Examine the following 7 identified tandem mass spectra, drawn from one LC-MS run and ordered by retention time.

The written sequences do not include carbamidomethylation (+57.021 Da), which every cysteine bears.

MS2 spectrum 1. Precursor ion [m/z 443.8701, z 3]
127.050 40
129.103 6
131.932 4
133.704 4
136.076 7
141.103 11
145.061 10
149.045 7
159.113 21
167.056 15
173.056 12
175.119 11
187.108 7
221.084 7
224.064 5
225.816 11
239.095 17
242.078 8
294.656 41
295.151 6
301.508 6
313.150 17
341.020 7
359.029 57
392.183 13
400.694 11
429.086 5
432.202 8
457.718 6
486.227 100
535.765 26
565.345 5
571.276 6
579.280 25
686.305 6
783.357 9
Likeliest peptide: GDSVGNPDRPCR
Posterior probability: 0.99
Competing matches: none close
Modified residues: only the fixed ones | Formula: C51H84N20O20S | Monoisotopic mass: 1328.5891 Da
Peak labels:
127.050 40 ?
129.103 6 ?
131.932 4 ?
133.704 4 ?
136.076 7 ?
141.103 11 ?
145.061 10 a2
149.045 7 ?
159.113 21 internal SV-CO
167.056 15 ?
173.056 12 b2
175.119 11 y1
187.108 7 internal SV
221.084 7 ?
224.064 5 ?
225.816 11 ?
239.095 17 ?
242.078 8 b3-H2O
294.656 41 y4++
295.151 6 ?
301.508 6 ?
313.150 17 ?
341.020 7 ?
359.029 57 ?
392.183 13 y6-NH3++
400.694 11 y6++
429.086 5 ?
432.202 8 y3
457.718 6 y7++
486.227 100 y8++
535.765 26 y9++
565.345 5 ?
571.276 6 y4-NH3
579.280 25 y10++
686.305 6 y5-NH3
783.357 9 y6-NH3

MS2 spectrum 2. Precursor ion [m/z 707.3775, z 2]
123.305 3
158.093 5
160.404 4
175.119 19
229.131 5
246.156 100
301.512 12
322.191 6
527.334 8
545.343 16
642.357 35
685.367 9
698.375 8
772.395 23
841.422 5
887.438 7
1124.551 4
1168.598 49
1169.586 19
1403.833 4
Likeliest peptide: VTVARDGGTPVDAR
Posterior probability: 0.90
Competing matches: none close
Modified residues: none | Formula: C58H100N20O21 | Monoisotopic mass: 1412.7372 Da | Protein's organism: Streptomyces peucetius
Peak labels:
123.305 3 ?
158.093 5 y1-NH3
160.404 4 ?
175.119 19 y1
229.131 5 y2-NH3
246.156 100 y2
301.512 12 ?
322.191 6 ?
527.334 8 b5
545.343 16 ?
642.357 35 b6
685.367 9 ?
698.375 8 precursor-H2O++
772.395 23 y8
841.422 5 ?
887.438 7 ?
1124.551 4 ?
1168.598 49 b12
1169.586 19 ?
1403.833 4 ?

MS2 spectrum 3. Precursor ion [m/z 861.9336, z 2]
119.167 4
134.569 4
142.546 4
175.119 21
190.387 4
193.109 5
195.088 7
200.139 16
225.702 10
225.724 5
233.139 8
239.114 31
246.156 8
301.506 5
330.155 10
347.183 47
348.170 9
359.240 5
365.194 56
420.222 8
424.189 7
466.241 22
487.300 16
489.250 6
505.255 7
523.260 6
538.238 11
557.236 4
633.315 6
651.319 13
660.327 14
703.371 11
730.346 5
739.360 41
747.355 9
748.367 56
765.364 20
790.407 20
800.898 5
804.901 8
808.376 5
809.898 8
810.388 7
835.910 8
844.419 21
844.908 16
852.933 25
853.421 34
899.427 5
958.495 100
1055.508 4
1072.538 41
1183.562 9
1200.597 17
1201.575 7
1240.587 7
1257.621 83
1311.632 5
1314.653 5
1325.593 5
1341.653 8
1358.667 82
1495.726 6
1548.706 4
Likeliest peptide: NLHTGQNPASSEQLAR
Posterior probability: 0.99
Competing matches: none close
Modified residues: none | Formula: C70H115N25O26 | Monoisotopic mass: 1721.8445 Da | Protein's organism: Streptomyces peucetius
Peak labels:
119.167 4 ?
134.569 4 ?
142.546 4 ?
175.119 21 y1
190.387 4 ?
193.109 5 ?
195.088 7 ?
200.139 16 a2
225.702 10 ?
225.724 5 ?
233.139 8 ?
239.114 31 internal HT
246.156 8 y2
301.506 5 ?
330.155 10 ?
347.183 47 b3-H2O
348.170 9 b3-NH3
359.240 5 y3
365.194 56 b3
420.222 8 ?
424.189 7 ?
466.241 22 b4
487.300 16 y4
489.250 6 ?
505.255 7 b5-H2O
523.260 6 b5
538.238 11 ?
557.236 4 ?
633.315 6 b6-H2O
651.319 13 b6
660.327 14 ?
703.371 11 y6
730.346 5 b14-H2O++
739.360 41 b14++
747.355 9 b7-H2O
748.367 56 y14++
765.364 20 b7
790.407 20 y7
800.898 5 ?
804.901 8 y15++
808.376 5 ?
809.898 8 ?
810.388 7 ?
835.910 8 ?
844.419 21 ?
844.908 16 ?
852.933 25 precursor-H2O++
853.421 34 precursor-NH3++
899.427 5 ?
958.495 100 y9
1055.508 4 y10-NH3
1072.538 41 y10
1183.562 9 y11-NH3
1200.597 17 y11
1201.575 7 ?
1240.587 7 y12-NH3
1257.621 83 y12
1311.632 5 ?
1314.653 5 ?
1325.593 5 ?
1341.653 8 ?
1358.667 82 y13
1495.726 6 y14
1548.706 4 ?

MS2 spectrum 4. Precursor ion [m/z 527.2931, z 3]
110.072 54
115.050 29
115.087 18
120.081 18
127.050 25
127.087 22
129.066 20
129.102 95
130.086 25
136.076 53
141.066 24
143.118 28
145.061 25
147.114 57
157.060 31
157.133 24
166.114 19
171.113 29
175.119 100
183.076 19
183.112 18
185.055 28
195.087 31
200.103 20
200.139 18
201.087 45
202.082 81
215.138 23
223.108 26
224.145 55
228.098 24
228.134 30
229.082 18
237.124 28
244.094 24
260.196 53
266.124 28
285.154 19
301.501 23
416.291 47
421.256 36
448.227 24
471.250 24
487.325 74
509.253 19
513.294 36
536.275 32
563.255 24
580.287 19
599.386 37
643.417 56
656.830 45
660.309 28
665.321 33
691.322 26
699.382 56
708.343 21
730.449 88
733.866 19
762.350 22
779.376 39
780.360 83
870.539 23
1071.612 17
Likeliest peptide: SNIGHAQAASGVAGVIK
Posterior probability: 0.99
Competing matches: none close
Modified residues: none | Formula: C67H114N22O22 | Monoisotopic mass: 1578.8478 Da
Peak labels:
110.072 54 immonium H
115.050 29 ?
115.087 18 ?
120.081 18 ?
127.050 25 ?
127.087 22 ?
129.066 20 ?
129.102 95 y1-H2O
130.086 25 y1-NH3
136.076 53 ?
141.066 24 ?
143.118 28 ?
145.061 25 ?
147.114 57 y1
157.060 31 ?
157.133 24 ?
166.114 19 ?
171.113 29 ?
175.119 100 ?
183.076 19 ?
183.112 18 ?
185.055 28 b2-NH3
195.087 31 ?
200.103 20 ?
200.139 18 ?
201.087 45 ?
202.082 81 b2
215.138 23 ?
223.108 26 ?
224.145 55 ?
228.098 24 ?
228.134 30 internal GVA
229.082 18 ?
237.124 28 ?
244.094 24 ?
260.196 53 y2
266.124 28 internal GHA
285.154 19 ?
301.501 23 ?
416.291 47 y4
421.256 36 ?
448.227 24 ?
471.250 24 ?
487.325 74 y5
509.253 19 b5
513.294 36 ?
536.275 32 ?
563.255 24 b6-NH3
580.287 19 b6
599.386 37 ?
643.417 56 y7
656.830 45 ?
660.309 28 ?
665.321 33 ?
691.322 26 b7-NH3
699.382 56 ?
708.343 21 b7
730.449 88 y8
733.866 19 ?
762.350 22 b8-NH3
779.376 39 b8
780.360 83 ?
870.539 23 ?
1071.612 17 y12

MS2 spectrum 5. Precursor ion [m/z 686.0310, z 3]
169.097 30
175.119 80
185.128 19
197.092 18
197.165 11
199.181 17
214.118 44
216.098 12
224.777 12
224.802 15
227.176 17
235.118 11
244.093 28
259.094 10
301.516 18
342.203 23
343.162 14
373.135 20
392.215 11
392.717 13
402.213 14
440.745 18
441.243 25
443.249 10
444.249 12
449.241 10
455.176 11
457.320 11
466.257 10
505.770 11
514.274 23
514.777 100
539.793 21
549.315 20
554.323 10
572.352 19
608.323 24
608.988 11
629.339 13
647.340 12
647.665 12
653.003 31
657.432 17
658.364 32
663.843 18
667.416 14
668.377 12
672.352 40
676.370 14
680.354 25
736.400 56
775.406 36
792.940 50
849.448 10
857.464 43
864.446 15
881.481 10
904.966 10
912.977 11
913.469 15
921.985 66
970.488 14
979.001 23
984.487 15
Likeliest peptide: VNEELKQHFRPEFLNR
Posterior probability: 0.99
Competing matches: none close
Modified residues: none | Formula: C92H142N28O26 | Monoisotopic mass: 2055.0650 Da
Peak labels:
169.097 30 ?
175.119 80 y1
185.128 19 ?
197.092 18 b2-NH3
197.165 11 ?
199.181 17 ?
214.118 44 b2
216.098 12 internal NE-CO
224.777 12 ?
224.802 15 ?
227.176 17 ?
235.118 11 ?
244.093 28 internal NE
259.094 10 internal EE
301.516 18 ?
342.203 23 ?
343.162 14 b3
373.135 20 internal NEE
392.215 11 ?
392.717 13 ?
402.213 14 ?
440.745 18 ?
441.243 25 ?
443.249 10 ?
444.249 12 ?
449.241 10 ?
455.176 11 b4-NH3
457.320 11 ?
466.257 10 y7++
505.770 11 ?
514.274 23 ?
514.777 100 ?
539.793 21 y8++
549.315 20 y4
554.323 10 ?
572.352 19 ?
608.323 24 y9++
608.988 11 ?
629.339 13 ?
647.340 12 ?
647.665 12 ?
653.003 31 y15+++
657.432 17 ?
658.364 32 ?
663.843 18 y10-NH3++
667.416 14 ?
668.377 12 ?
672.352 40 y10++
676.370 14 ?
680.354 25 precursor-NH3+++
736.400 56 y11++
775.406 36 y6
792.940 50 y12++
849.448 10 ?
857.464 43 y13++
864.446 15 ?
881.481 10 ?
904.966 10 ?
912.977 11 y14-H2O++
913.469 15 y14-NH3++
921.985 66 y14++
970.488 14 y15-NH3++
979.001 23 y15++
984.487 15 ?

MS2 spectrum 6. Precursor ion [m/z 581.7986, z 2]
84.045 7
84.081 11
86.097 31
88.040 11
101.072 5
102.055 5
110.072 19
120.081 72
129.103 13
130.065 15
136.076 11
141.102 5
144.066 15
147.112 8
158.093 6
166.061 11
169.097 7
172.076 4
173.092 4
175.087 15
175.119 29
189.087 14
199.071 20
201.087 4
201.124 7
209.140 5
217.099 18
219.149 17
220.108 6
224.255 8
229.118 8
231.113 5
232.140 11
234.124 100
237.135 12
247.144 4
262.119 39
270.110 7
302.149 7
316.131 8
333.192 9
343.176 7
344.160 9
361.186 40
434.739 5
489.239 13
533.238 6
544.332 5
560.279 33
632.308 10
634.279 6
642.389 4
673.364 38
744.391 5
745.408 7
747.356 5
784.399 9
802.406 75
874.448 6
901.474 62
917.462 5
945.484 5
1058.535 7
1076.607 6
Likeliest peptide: NFVELAQGER
Posterior probability: 0.99
Competing matches: none close
Modified residues: none | Formula: C50H79N15O17 | Monoisotopic mass: 1161.5778 Da | Protein's organism: Streptomyces peucetius
Peak labels:
84.045 7 immonium E-H2O
84.081 11 ?
86.097 31 immonium L/I
88.040 11 ?
101.072 5 immonium Q
102.055 5 immonium E
110.072 19 ?
120.081 72 immonium F
129.103 13 ?
130.065 15 ?
136.076 11 ?
141.102 5 ?
144.066 15 ?
147.112 8 ?
158.093 6 y1-NH3
166.061 11 ?
169.097 7 ?
172.076 4 ?
173.092 4 ?
175.087 15 ?
175.119 29 y1
189.087 14 ?
199.071 20 ?
201.087 4 ?
201.124 7 internal VE-CO
209.140 5 ?
217.099 18 ?
219.149 17 internal FV-CO
220.108 6 ?
224.255 8 ?
229.118 8 internal VE
231.113 5 ?
232.140 11 ?
234.124 100 a2
237.135 12 ?
247.144 4 internal FV
262.119 39 b2
270.110 7 ?
302.149 7 ?
316.131 8 ?
333.192 9 a3
343.176 7 b3-H2O
344.160 9 b3-NH3
361.186 40 b3
434.739 5 ?
489.239 13 y4
533.238 6 ?
544.332 5 ?
560.279 33 y5
632.308 10 ?
634.279 6 ?
642.389 4 ?
673.364 38 y6
744.391 5 ?
745.408 7 ?
747.356 5 ?
784.399 9 b7-H2O
802.406 75 b7
874.448 6 ?
901.474 62 y8
917.462 5 ?
945.484 5 ?
1058.535 7 ?
1076.607 6 ?

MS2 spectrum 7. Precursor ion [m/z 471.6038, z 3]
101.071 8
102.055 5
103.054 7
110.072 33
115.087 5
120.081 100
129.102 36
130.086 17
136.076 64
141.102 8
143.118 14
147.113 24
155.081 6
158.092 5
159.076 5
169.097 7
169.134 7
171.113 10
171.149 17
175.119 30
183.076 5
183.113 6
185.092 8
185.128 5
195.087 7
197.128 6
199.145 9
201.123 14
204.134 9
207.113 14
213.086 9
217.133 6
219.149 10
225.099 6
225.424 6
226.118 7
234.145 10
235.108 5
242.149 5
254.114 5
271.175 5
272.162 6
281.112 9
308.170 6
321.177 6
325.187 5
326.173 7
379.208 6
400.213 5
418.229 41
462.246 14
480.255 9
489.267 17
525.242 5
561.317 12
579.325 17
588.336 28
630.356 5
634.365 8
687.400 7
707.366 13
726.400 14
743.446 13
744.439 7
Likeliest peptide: HGLATVFVVAPSSK
Posterior probability: 0.99
Competing matches: none close
Modified residues: none | Formula: C65H105N17O18 | Monoisotopic mass: 1411.7823 Da | Protein's organism: Streptomyces peucetius
Peak labels:
101.071 8 ?
102.055 5 ?
103.054 7 ?
110.072 33 immonium H
115.087 5 ?
120.081 100 immonium F
129.102 36 y1-H2O
130.086 17 y1-NH3
136.076 64 ?
141.102 8 internal AP-CO
143.118 14 internal GL-CO
147.113 24 y1
155.081 6 ?
158.092 5 ?
159.076 5 ?
169.097 7 internal AP
169.134 7 ?
171.113 10 internal GL
171.149 17 internal VV-CO
175.119 30 ?
183.076 5 ?
183.113 6 internal TV-H2O
185.092 8 internal PS
185.128 5 internal LA
195.087 7 b2
197.128 6 ?
199.145 9 internal VV
201.123 14 internal TV
204.134 9 ?
207.113 14 ?
213.086 9 ?
217.133 6 ?
219.149 10 ?
225.099 6 ?
225.424 6 ?
226.118 7 ?
234.145 10 y2
235.108 5 ?
242.149 5 internal GLA
254.114 5 ?
271.175 5 ?
272.162 6 internal ATV
281.112 9 ?
308.170 6 b3
321.177 6 y3
325.187 5 ?
326.173 7 ?
379.208 6 b4
400.213 5 y4-H2O
418.229 41 y4
462.246 14 b5-H2O
480.255 9 b5
489.267 17 y5
525.242 5 ?
561.317 12 b6-H2O
579.325 17 b6
588.336 28 y6
630.356 5 ?
634.365 8 ?
687.400 7 y7
707.366 13 ?
726.400 14 b7
743.446 13 ?
744.439 7 ?

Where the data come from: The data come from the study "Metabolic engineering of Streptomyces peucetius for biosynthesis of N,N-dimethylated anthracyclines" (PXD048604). Sampled organism(s): Streptomyces peucetius subsp. caesius. Protein cleavage by trypsin. Mass spectrometer: Q Exactive HF. Fragmentation method: HCD.